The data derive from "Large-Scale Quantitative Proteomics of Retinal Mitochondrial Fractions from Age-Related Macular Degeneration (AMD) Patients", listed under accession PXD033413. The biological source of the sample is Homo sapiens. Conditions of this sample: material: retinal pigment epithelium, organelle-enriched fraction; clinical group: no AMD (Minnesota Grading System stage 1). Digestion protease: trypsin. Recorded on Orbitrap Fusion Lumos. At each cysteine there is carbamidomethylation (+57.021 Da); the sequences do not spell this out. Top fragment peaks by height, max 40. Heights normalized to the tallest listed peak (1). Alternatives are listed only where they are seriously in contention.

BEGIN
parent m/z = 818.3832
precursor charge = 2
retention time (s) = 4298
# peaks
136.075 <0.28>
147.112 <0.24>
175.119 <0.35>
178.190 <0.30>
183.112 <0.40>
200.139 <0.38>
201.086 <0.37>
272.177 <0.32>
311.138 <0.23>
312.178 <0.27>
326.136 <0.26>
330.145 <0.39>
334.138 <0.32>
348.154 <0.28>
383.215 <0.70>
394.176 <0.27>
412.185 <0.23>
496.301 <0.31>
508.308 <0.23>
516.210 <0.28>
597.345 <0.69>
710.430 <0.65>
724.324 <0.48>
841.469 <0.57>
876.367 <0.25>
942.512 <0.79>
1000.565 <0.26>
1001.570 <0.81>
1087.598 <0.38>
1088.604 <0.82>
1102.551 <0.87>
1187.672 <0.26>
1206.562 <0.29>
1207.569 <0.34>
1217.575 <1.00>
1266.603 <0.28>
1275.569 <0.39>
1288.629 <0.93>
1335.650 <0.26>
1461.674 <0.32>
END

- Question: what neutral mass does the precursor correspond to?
  1634.752 Da = 2 × (m/z − 1.00728).

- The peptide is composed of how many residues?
  Number of residues: 14.

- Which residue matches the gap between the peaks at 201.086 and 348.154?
  The gap amounts to 147.068; the matching residue is phenylalanine (F) at residue mass 147.068.

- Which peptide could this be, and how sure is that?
  EAFADCTMLTIAHR
Probability correct: 99%
Alternatives: none

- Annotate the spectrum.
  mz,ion
1217.575,y10
1288.629,y11
1102.551,y9
942.512,y8
383.215,y3
597.345,y5
710.430,y6
841.469,y7
330.145,b3-H2O
201.086,b2
175.119,y1
334.138,internal FAD
496.301,y4
348.154,b3
516.210,b5-H2O
312.178,y2

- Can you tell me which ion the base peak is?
  The signal at m/z 1217.575 corresponds to y10, namely the last 10 residues (DCTMLTIAHR), charge 1+.

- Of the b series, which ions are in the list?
  b2 and b3.

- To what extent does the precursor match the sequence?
  Error in ppm: -1.6 (calculated m/z 818.3845).

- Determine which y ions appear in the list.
  y1, y2, y3, y4, y5, y6, y7, y8, y9, y10 and y11.